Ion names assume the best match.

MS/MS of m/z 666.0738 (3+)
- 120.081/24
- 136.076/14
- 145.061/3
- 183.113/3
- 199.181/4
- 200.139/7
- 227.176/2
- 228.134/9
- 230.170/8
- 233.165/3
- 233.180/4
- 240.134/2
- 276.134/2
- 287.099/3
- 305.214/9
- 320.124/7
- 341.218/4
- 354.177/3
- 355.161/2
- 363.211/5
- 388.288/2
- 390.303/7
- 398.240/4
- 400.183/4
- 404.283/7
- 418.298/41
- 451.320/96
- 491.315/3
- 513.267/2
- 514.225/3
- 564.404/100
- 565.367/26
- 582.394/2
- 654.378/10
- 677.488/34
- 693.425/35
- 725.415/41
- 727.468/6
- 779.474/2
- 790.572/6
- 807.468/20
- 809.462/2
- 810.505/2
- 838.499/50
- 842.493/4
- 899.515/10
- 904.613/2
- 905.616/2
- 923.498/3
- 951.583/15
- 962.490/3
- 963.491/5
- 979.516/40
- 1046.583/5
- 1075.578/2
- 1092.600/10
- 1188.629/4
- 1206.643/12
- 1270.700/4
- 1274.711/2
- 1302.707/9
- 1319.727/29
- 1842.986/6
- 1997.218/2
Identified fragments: y1 +K[TMTpro] (451.320); y2 +L (564.404); y3 +L (677.488); y4 +L (790.572); y5 +N (904.613); b1 +[TMTpro]-I (418.298); b2 +F (565.367); b3 +Q (693.425); b4 +N (807.468); b6 +N[Deamidated]G (979.516); b7 +L (1092.600); b8 +N (1206.643); b9 +L (1319.727); b6-NH3 (962.490); b7-NH3 (1075.578); b8-H2O (1188.629); b9-NH3 (1302.707); a1 (390.303); a4 (779.474); int LL-CO (199.181); int LN-CO (200.139); int LL (227.176); int LN (228.134); int FQ (276.134); int NN[Deamidated]G (287.099); int LNL (341.218); int GLNL (398.240); int NN[Deamidated]GL (400.183); immonium F (120.081); whole tag (305.214); y5 isotope (905.616)
Peptide: [TMTpro]-IFQNN[Deamidated]GLNLLLK[TMTpro] (prob. 0.95)
Mods: a TMTpro tag on the N-terminus, deamidation on N5 and a TMTpro tag on K12
Calculated monoisotopic mass: 1995.2014 Da
Intensity explained: 70%
Organism: Python bivittatus

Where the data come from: The sample comes from Python bivittatus. The sample: material: heart ventricle tissue; mixed: pooled feeding timepoints (TMT multiplex). Protease: trypsin. Measured on Q Exactive HF-X. Charge deconvolution was applied to those fragments whose charge was readable.